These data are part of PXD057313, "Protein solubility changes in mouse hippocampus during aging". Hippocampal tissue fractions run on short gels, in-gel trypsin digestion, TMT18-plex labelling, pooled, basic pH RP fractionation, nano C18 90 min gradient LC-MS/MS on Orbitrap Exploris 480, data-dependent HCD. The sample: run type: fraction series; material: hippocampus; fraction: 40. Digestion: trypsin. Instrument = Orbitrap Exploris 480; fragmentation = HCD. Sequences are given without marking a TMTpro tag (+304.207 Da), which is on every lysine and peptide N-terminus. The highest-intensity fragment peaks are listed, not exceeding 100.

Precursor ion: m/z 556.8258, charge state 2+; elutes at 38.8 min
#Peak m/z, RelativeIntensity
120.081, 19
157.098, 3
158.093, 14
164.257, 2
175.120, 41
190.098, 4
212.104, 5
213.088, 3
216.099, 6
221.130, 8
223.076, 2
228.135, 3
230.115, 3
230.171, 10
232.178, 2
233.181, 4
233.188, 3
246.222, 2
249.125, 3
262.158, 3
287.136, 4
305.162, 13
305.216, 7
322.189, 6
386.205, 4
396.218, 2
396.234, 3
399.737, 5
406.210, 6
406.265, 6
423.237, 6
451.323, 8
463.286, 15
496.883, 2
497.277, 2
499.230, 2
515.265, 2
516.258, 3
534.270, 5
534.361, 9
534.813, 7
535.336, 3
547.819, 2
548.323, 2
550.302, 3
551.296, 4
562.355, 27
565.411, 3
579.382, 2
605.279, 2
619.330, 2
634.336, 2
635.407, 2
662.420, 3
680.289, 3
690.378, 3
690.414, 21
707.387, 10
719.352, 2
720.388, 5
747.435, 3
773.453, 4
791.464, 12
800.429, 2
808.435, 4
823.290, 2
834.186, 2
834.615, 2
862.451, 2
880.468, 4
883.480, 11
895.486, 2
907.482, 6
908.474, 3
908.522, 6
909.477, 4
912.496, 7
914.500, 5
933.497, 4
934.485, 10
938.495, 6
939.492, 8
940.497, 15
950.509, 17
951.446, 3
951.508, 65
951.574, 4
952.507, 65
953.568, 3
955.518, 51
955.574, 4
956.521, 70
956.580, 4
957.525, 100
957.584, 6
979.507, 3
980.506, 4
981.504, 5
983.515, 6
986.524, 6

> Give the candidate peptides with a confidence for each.
TGVQTFR - 99%

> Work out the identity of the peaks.
175.120 is y_1 | 562.355 is b_3 | 690.414 is b_4 | 120.081 is Imm-F | 463.286 is b_2 | 158.093 is y_1-NH3 | 305.162 is y_2-NH3 | 791.464 is b_5 | 707.387 is y_6 | 534.361 is a_3 | 305.216 is intact tag | 322.189 is y_2 | 406.210 is y_3-NH3 | 406.265 is b_1 | 423.237 is y_3 | 534.270 is y_4-NH3 | 773.453 is b_5-H2O | 551.296 is y_4 | 386.205 is int GVQT | 662.420 is a_4 | 548.323 is parent-H2O++ isotope | 547.819 is parent-H2O++

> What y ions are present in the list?
y1, y2, y3, y4 and y6.

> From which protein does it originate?
Coatomer subunit alpha (Copa, Q8CIE6), residues 282 to 288.

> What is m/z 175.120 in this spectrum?
The ion y_1 accounts for m/z 175.120: the last residue (R), charge 1+.